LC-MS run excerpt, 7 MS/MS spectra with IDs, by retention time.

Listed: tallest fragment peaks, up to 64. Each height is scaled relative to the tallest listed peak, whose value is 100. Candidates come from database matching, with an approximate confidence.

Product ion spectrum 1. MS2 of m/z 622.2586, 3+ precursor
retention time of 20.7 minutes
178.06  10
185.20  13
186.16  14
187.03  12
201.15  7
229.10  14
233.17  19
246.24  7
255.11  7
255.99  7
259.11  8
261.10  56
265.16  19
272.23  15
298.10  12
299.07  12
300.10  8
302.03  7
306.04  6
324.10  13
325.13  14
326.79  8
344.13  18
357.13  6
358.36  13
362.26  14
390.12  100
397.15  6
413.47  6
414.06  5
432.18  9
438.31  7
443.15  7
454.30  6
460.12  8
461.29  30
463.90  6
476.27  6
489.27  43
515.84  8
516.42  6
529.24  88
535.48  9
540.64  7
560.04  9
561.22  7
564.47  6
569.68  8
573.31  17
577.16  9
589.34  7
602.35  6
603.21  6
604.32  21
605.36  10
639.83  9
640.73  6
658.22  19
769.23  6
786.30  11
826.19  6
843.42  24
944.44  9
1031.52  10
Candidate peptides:
* ADDSASEASSTGQEPC[Carbamidomethyl]PR, 99%
Error: -0.1 ppm
From protein: Kelch domain-containing protein 4 (Klhdc4, Q921I2)
Taxon: Mus musculus
Peak assignments:
178.06  10 (?)
185.20  13 (?)
186.16  14 (?)
187.03  12 (?)
201.15  7 (?)
229.10  14 (?)
233.17  19 (?)
246.24  7 (?)
255.11  7 (y2-NH3)
255.99  7 (?)
259.11  8 (?)
261.10  56 (?)
265.16  19 (y4++)
272.23  15 (y2)
298.10  12 (?)
299.07  12 (?)
300.10  8 (?)
302.03  7 (b3)
306.04  6 (?)
324.10  13 (?)
325.13  14 (?)
326.79  8 (?)
344.13  18 (?)
357.13  6 (?)
358.36  13 (?)
362.26  14 (?)
390.12  100 (?)
397.15  6 (?)
413.47  6 (?)
414.06  5 (?)
432.18  9 (y3)
438.31  7 (?)
443.15  7 (?)
454.30  6 (?)
460.12  8 (b5)
461.29  30 (b10++)
463.90  6 (?)
476.27  6 (?)
489.27  43 (?)
515.84  8 (?)
516.42  6 (y9++)
529.24  88 (y4)
535.48  9 (?)
540.64  7 (?)
560.04  9 (y10++)
561.22  7 (?)
564.47  6 (?)
569.68  8 (?)
573.31  17 (?)
577.16  9 (?)
589.34  7 (?)
602.35  6 (?)
603.21  6 (?)
604.32  21 (b13++)
605.36  10 (?)
639.83  9 (?)
640.73  6 (?)
658.22  19 (y5 or b7-H2O)
769.23  6 (?)
786.30  11 (y6)
826.19  6 (?)
843.42  24 (y7)
944.44  9 (y8)
1031.52  10 (y9)

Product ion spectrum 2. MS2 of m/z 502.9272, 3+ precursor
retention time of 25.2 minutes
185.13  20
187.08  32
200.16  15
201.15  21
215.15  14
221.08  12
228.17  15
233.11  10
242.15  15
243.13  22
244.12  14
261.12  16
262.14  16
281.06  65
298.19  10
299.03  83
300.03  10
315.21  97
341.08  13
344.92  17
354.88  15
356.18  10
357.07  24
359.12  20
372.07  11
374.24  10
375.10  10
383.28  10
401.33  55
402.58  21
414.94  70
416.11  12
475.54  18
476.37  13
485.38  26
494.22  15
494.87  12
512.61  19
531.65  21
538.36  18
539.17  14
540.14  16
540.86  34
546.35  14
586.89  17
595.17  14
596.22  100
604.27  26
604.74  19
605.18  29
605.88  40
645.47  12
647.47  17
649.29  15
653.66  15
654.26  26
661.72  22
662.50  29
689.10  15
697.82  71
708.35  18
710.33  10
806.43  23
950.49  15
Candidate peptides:
* LSVQENQGLHPER, 98%
Error: +0.7 ppm
From protein: Integrator complex assembly factor WDR73 (Wdr73, Q9CWR1)
Taxon: Mus musculus
Peak assignments:
185.13  20 (?)
187.08  32 (?)
200.16  15 (?)
201.15  21 (b2)
215.15  14 (?)
221.08  12 (?)
228.17  15 (?)
233.11  10 (?)
242.15  15 (?)
243.13  22 (?)
244.12  14 (?)
261.12  16 (?)
262.14  16 (?)
281.06  65 (?)
298.19  10 (?)
299.03  83 (?)
300.03  10 (?)
315.21  97 (?)
341.08  13 (?)
344.92  17 (?)
354.88  15 (y6++)
356.18  10 (?)
357.07  24 (?)
359.12  20 (?)
372.07  11 (?)
374.24  10 (?)
375.10  10 (?)
383.28  10 (?)
401.33  55 (y3)
402.58  21 (?)
414.94  70 (?)
416.11  12 (?)
475.54  18 (?)
476.37  13 (?)
485.38  26 (b9++)
494.22  15 (?)
494.87  12 (?)
512.61  19 (?)
531.65  21 (?)
538.36  18 (y4)
539.17  14 (?)
540.14  16 (?)
540.86  34 (?)
546.35  14 (?)
586.89  17 (?)
595.17  14 (?)
596.22  100 (?)
604.27  26 (y10++)
604.74  19 (?)
605.18  29 (?)
605.88  40 (?)
645.47  12 (?)
647.47  17 (?)
649.29  15 (?)
653.66  15 (?)
654.26  26 (?)
661.72  22 (?)
662.50  29 (?)
689.10  15 (?)
697.82  71 (y12++)
708.35  18 (y6)
710.33  10 (?)
806.43  23 (?)
950.49  15 (y8)

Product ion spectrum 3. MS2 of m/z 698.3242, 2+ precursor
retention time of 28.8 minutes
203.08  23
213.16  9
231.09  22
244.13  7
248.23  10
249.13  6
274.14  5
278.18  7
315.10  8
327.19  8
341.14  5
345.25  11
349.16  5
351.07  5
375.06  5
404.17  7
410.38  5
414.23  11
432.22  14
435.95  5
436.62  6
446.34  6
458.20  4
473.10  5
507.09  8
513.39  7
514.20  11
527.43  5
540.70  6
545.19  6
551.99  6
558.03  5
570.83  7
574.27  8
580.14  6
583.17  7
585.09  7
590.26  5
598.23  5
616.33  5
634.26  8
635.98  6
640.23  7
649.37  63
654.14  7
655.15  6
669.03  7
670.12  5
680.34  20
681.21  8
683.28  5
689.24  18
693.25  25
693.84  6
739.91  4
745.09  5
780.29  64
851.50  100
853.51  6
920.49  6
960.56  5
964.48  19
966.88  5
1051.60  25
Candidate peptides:
* TENSLASGEASAMK, 99%
Error: -0.7 ppm
From protein: Spliceosome associated factor 3, U4/U6 recycling protein (Sart3, Q9JLI8)
Taxon: Mus musculus
Peak assignments:
203.08  23 (a2)
213.16  9 (b2-H2O)
231.09  22 (b2)
244.13  7 (?)
248.23  10 (?)
249.13  6 (?)
274.14  5 (?)
278.18  7 (y2)
315.10  8 (?)
327.19  8 (b3-H2O)
341.14  5 (?)
345.25  11 (b3)
349.16  5 (y3)
351.07  5 (?)
375.06  5 (?)
404.17  7 (a4)
410.38  5 (?)
414.23  11 (b4-H2O)
432.22  14 (b4)
435.95  5 (?)
436.62  6 (?)
446.34  6 (?)
458.20  4 (?)
473.10  5 (?)
507.09  8 (?)
513.39  7 (?)
514.20  11 (?)
527.43  5 (?)
540.70  6 (?)
545.19  6 (b5)
551.99  6 (?)
558.03  5 (?)
570.83  7 (?)
574.27  8 (y12-H2O++)
580.14  6 (?)
583.17  7 (?)
585.09  7 (?)
590.26  5 (?)
598.23  5 (b6-H2O)
616.33  5 (b6)
634.26  8 (?)
635.98  6 (?)
640.23  7 (?)
649.37  63 (?)
654.14  7 (?)
655.15  6 (?)
669.03  7 (?)
670.12  5 (?)
680.34  20 (?)
681.21  8 (?)
683.28  5 (?)
689.24  18 (prec-H2O++)
693.25  25 (y7)
693.84  6 (?)
739.91  4 (?)
745.09  5 (?)
780.29  64 (y8)
851.50  100 (y9)
853.51  6 (?)
920.49  6 (?)
960.56  5 (b10)
964.48  19 (y10)
966.88  5 (?)
1051.60  25 (y11)

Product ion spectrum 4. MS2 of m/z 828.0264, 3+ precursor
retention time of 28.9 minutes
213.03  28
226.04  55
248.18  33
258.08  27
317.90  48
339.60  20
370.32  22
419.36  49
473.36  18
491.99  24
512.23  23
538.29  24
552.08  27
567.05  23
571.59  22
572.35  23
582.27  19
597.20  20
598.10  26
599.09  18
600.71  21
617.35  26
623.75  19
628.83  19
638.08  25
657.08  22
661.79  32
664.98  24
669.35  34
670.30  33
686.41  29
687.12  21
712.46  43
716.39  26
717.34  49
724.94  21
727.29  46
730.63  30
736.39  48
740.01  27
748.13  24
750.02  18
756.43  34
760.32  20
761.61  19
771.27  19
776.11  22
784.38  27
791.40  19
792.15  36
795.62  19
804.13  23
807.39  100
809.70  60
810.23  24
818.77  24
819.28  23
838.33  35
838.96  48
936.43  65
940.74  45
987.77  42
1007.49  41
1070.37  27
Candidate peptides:
* SC[Carbamidomethyl]TQSATAPQQEADAEASTETGNK, 90%
Error: +0.5 ppm
From protein: Protein kinase C binding protein 1 (Zmynd8, Q80Y82)
Taxon: Mus musculus
Peak assignments:
213.03  28 (?)
226.04  55 (?)
248.18  33 (b2)
258.08  27 (?)
317.90  48 (?)
339.60  20 (?)
370.32  22 (?)
419.36  49 (y4)
473.36  18 (?)
491.99  24 (?)
512.23  23 (?)
538.29  24 (?)
552.08  27 (?)
567.05  23 (?)
571.59  22 (?)
572.35  23 (?)
582.27  19 (?)
597.20  20 (y12++)
598.10  26 (?)
599.09  18 (?)
600.71  21 (?)
617.35  26 (b6-H2O)
623.75  19 (?)
628.83  19 (?)
638.08  25 (?)
657.08  22 (?)
661.79  32 (y13++)
664.98  24 (?)
669.35  34 (?)
670.30  33 (?)
686.41  29 (?)
687.12  21 (?)
712.46  43 (?)
716.39  26 (?)
717.34  49 (?)
724.94  21 (?)
727.29  46 (?)
730.63  30 (?)
736.39  48 (y7)
740.01  27 (?)
748.13  24 (?)
750.02  18 (?)
756.43  34 (?)
760.32  20 (?)
761.61  19 (?)
771.27  19 (?)
776.11  22 (?)
784.38  27 (?)
791.40  19 (?)
792.15  36 (?)
795.62  19 (?)
804.13  23 (?)
807.39  100 (y8 or b8)
809.70  60 (?)
810.23  24 (?)
818.77  24 (?)
819.28  23 (?)
838.33  35 (y16++ or b16++)
838.96  48 (?)
936.43  65 (y9)
940.74  45 (?)
987.77  42 (?)
1007.49  41 (y10)
1070.37  27 (?)

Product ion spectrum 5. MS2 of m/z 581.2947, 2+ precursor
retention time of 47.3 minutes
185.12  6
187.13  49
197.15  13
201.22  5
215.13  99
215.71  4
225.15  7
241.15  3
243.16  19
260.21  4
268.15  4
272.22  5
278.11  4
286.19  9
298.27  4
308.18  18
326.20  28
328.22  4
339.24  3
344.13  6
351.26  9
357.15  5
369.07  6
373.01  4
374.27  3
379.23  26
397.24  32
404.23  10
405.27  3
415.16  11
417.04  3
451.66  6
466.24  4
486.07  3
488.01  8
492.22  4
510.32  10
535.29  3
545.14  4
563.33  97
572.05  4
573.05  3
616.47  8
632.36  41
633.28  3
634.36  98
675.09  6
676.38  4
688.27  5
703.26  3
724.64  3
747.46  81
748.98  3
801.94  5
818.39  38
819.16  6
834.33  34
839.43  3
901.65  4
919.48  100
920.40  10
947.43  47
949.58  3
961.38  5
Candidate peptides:
* TLISDPC[Carbamidomethyl]DIK, 99%
Error: +0.1 ppm
From protein: Protein arginine N-methyltransferase 3 (Prmt3, Q922H1)
Taxon: Mus musculus
Peak assignments:
185.12  6 (?)
187.13  49 (a2)
197.15  13 (b2-H2O)
201.22  5 (?)
215.13  99 (b2)
215.71  4 (?)
225.15  7 (?)
241.15  3 (?)
243.16  19 (y2-NH3)
260.21  4 (y2)
268.15  4 (?)
272.22  5 (?)
278.11  4 (?)
286.19  9 (?)
298.27  4 (?)
308.18  18 (?)
326.20  28 (?)
328.22  4 (b3)
339.24  3 (?)
344.13  6 (?)
351.26  9 (?)
357.15  5 (y3-H2O)
369.07  6 (?)
373.01  4 (?)
374.27  3 (?)
379.23  26 (?)
397.24  32 (b4-H2O)
404.23  10 (?)
405.27  3 (?)
415.16  11 (b4)
417.04  3 (?)
451.66  6 (?)
466.24  4 (?)
486.07  3 (?)
488.01  8 (?)
492.22  4 (?)
510.32  10 (?)
535.29  3 (y4)
545.14  4 (?)
563.33  97 (?)
572.05  4 (?)
573.05  3 (?)
616.47  8 (?)
632.36  41 (y5)
633.28  3 (y5 iso1)
634.36  98 (?)
675.09  6 (?)
676.38  4 (?)
688.27  5 (?)
703.26  3 (?)
724.64  3 (?)
747.46  81 (y6)
748.98  3 (?)
801.94  5 (?)
818.39  38 (?)
819.16  6 (?)
834.33  34 (y7)
839.43  3 (?)
901.65  4 (?)
919.48  100 (?)
920.40  10 (?)
947.43  47 (y8)
949.58  3 (?)
961.38  5 (?)

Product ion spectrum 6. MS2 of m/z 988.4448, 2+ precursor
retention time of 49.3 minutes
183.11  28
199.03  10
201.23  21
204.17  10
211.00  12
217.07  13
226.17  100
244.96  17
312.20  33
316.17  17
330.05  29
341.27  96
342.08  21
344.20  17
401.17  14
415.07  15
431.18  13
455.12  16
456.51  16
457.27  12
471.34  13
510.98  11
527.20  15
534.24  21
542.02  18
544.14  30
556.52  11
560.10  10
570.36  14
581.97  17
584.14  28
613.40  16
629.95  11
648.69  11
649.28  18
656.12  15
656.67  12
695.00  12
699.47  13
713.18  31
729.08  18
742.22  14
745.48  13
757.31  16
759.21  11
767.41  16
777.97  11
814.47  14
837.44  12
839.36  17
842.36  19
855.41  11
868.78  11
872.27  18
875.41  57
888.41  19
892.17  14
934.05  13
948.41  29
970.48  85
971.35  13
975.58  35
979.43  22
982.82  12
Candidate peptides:
* LSEVDEAQESTMEADPKP, 99%
Error: +1.1 ppm
From protein: THO complex subunit 7 homolog (Thoc7, Q7TMY4)
Taxon: Mus musculus
Peak assignments:
183.11  28 (b2-H2O)
199.03  10 (?)
201.23  21 (b2)
204.17  10 (?)
211.00  12 (?)
217.07  13 (?)
226.17  100 (y2-H2O)
244.96  17 (?)
312.20  33 (b3-H2O)
316.17  17 (?)
330.05  29 (b3)
341.27  96 (y3)
342.08  21 (?)
344.20  17 (?)
401.17  14 (a4)
415.07  15 (?)
431.18  13 (?)
455.12  16 (?)
456.51  16 (?)
457.27  12 (?)
471.34  13 (?)
510.98  11 (?)
527.20  15 (y5)
534.24  21 (?)
542.02  18 (?)
544.14  30 (b5)
556.52  11 (?)
560.10  10 (?)
570.36  14 (?)
581.97  17 (?)
584.14  28 (?)
613.40  16 (?)
629.95  11 (?)
648.69  11 (?)
649.28  18 (?)
656.12  15 (y6)
656.67  12 (?)
695.00  12 (?)
699.47  13 (?)
713.18  31 (?)
729.08  18 (?)
742.22  14 (?)
745.48  13 (?)
757.31  16 (?)
759.21  11 (?)
767.41  16 (?)
777.97  11 (?)
814.47  14 (?)
837.44  12 (?)
839.36  17 (?)
842.36  19 (?)
855.41  11 (b8-NH3)
868.78  11 (?)
872.27  18 (b8)
875.41  57 (?)
888.41  19 (y8)
892.17  14 (?)
934.05  13 (?)
948.41  29 (?)
970.48  85 (?)
971.35  13 (?)
975.58  35 (y9)
979.43  22 (prec-H2O++)
982.82  12 (?)

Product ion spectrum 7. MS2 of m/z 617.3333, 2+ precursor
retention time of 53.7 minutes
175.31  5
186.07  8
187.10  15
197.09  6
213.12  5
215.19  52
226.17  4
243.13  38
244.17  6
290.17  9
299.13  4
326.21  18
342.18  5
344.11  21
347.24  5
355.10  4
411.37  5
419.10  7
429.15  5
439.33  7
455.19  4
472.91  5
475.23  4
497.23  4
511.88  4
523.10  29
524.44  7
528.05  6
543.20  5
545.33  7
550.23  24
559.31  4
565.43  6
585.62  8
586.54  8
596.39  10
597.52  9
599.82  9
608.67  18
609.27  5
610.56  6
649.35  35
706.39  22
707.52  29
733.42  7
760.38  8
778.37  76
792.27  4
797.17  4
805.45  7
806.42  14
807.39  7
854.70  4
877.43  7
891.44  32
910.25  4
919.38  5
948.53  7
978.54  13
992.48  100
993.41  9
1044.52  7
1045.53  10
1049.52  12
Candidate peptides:
* GQATAVPLSFSR, 90%
Error: +0.6 ppm
From protein: tRNA (32-2'-O)-methyltransferase regulator THADA (Thada, A8C756)
Taxon: Mus musculus
Peak assignments:
175.31  5 (y1)
186.07  8 (b2)
187.10  15 (?)
197.09  6 (?)
213.12  5 (?)
215.19  52 (?)
226.17  4 (?)
243.13  38 (?)
244.17  6 (?)
290.17  9 (?)
299.13  4 (?)
326.21  18 (?)
342.18  5 (?)
344.11  21 (?)
347.24  5 (?)
355.10  4 (?)
411.37  5 (b5-H2O)
419.10  7 (?)
429.15  5 (b5)
439.33  7 (?)
455.19  4 (?)
472.91  5 (?)
475.23  4 (?)
497.23  4 (?)
511.88  4 (?)
523.10  29 (?)
524.44  7 (?)
528.05  6 (?)
543.20  5 (?)
545.33  7 (?)
550.23  24 (?)
559.31  4 (?)
565.43  6 (?)
585.62  8 (?)
586.54  8 (?)
596.39  10 (?)
597.52  9 (?)
599.82  9 (?)
608.67  18 (prec-H2O++)
609.27  5 (y5)
610.56  6 (?)
649.35  35 (?)
706.39  22 (y6)
707.52  29 (?)
733.42  7 (?)
760.38  8 (?)
778.37  76 (?)
792.27  4 (?)
797.17  4 (?)
805.45  7 (y7)
806.42  14 (?)
807.39  7 (?)
854.70  4 (?)
877.43  7 (?)
891.44  32 (?)
910.25  4 (?)
919.38  5 (?)
948.53  7 (?)
978.54  13 (?)
992.48  100 (?)
993.41  9 (?)
1044.52  7 (?)
1045.53  10 (?)
1049.52  12 (?)

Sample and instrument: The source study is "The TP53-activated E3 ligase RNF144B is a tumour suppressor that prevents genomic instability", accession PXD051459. Organism of origin: Mus musculus. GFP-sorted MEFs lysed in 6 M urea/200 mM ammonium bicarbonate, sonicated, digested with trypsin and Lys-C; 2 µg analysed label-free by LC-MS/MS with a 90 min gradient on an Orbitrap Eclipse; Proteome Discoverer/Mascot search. Recorded for this sample: material: oncogene-expressing (E1A, HRas G12V) mouse embryonic fibroblasts; genotype: control shRNA (Renilla); medium: DMEM with 10% FBS. Digestion of the proteins employed trypsin. Run on Orbitrap Eclipse, fragmented with HCD. Expect fragment mass errors of up to 0.5 m/z.